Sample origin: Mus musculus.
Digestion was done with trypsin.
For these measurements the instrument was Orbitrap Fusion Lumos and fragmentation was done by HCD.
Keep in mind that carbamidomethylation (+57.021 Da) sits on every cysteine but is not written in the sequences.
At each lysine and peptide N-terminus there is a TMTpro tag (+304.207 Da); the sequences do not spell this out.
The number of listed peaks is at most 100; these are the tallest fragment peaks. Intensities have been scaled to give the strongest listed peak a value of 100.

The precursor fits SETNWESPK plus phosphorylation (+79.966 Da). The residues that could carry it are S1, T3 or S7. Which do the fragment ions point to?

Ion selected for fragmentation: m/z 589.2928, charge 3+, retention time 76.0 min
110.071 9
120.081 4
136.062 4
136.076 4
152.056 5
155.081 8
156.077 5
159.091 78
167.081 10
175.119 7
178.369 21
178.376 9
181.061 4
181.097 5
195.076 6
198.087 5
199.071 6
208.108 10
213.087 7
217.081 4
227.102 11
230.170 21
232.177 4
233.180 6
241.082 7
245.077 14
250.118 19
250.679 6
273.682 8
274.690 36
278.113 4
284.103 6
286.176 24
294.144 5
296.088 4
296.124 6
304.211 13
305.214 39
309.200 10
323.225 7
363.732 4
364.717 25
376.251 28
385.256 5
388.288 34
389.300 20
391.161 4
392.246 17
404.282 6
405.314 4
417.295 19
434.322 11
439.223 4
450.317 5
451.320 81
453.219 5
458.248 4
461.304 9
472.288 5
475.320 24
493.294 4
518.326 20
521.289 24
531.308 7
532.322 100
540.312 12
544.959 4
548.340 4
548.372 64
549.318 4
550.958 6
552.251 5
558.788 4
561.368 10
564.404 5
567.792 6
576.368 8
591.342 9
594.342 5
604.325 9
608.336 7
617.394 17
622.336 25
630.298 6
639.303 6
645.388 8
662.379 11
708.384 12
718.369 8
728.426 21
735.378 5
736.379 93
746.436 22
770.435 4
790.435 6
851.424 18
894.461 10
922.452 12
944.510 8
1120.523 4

b3 at 622.336, b4 at 736.379 and b5 at 922.452 will fit S7 but will not fit T3. It is S7, and not S1, that fits b2 at 521.289, b3 at 622.336 and b4 at 736.379. SETNWES(+79.97)PK, with S7 as the site.

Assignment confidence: firm, 99%
Marked peaks: {"b4": 736.379, "y1": 451.320, "imm(W)": 159.091, "y2": 548.372, "cleaved tag": 305.214, "y2^2": 274.690, "b3": 622.336, "b2": 521.289, "y4-98": 746.436, "b1": 392.246, "y3-98": 617.394, "a4": 708.384, "b5": 922.452, "a5": 894.461, "y3-98^2": 309.200, "b3-18": 604.325, "b4-18": 718.369, "a3": 594.342, "b7-98": 1120.523, "a2": 493.294}